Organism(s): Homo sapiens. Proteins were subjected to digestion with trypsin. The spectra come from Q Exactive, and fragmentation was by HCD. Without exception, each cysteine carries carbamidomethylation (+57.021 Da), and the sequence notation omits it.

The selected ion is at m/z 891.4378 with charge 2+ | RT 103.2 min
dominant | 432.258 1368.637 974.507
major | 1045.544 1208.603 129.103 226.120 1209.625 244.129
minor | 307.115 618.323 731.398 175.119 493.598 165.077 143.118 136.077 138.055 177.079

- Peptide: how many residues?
  Peptide length = 16 residues.

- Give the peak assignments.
  175.119 = y1 | 432.258 = y4 | 618.323 = y6 | 731.398 = y7 | 974.507 = y9 | 1045.544 = y10 | 1208.603 = y11 | 1368.637 = y12 | 143.118 = a2 | 244.129 = int. DK | 136.077 = Imm-Y

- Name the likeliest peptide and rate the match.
  GLDKCYAGWLADGSLR, probability 99%

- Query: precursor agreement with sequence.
  The calculated value is m/z 891.4356, and the resulting error is +2.5 ppm.

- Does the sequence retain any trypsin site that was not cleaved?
  After K4; 1 in total.

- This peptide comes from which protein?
  Aggrecan core protein (ACAN, P16112), residues 618 to 633.